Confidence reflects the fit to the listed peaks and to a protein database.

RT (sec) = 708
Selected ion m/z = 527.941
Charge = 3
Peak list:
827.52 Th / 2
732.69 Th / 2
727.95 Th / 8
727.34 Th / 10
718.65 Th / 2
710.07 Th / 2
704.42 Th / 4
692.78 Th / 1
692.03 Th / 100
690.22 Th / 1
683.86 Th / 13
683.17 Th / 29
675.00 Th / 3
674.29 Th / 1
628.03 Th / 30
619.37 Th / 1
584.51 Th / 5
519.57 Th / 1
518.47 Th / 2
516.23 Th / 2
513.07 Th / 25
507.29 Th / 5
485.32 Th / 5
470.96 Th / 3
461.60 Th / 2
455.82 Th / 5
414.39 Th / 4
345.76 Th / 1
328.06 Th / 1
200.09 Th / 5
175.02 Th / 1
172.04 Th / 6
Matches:
* (cam)-AAQSNLIHSNKADR | fair
Neutral mass: 1580.801 Da
Matched peaks: 172.04 is a2, 200.09 is b2, 414.39 is y7^2+, 470.96 is y8^2+, 485.32 is y13^3+, 518.47 is y9-H2O^2+, 584.51 is y10^2+, 628.03 is y11^2+, 683.17 is y12-H2O^2+ or y12-NH3^2+, 692.03 is y12^2+, 704.42 is b13^2+, 727.34 is y13^2+

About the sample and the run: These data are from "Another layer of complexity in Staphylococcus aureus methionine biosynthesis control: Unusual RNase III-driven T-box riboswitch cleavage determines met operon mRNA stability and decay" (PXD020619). Sampled organism(s): Staphylococcus aureus subsp. aureus str. Newman. The sample: strain: Newman; material: cells; medium: chemically defined medium without methionine; treatment: methionine addition after methionine deprivation; dose: 10 mM methionine; time: 240 min after methionine addition; method: Orbitrap Elite, label-free. The peptides result from digestion with trypsin. Acquired with CID fragmentation. MS2 resolution: low (0.5 m/z tolerance).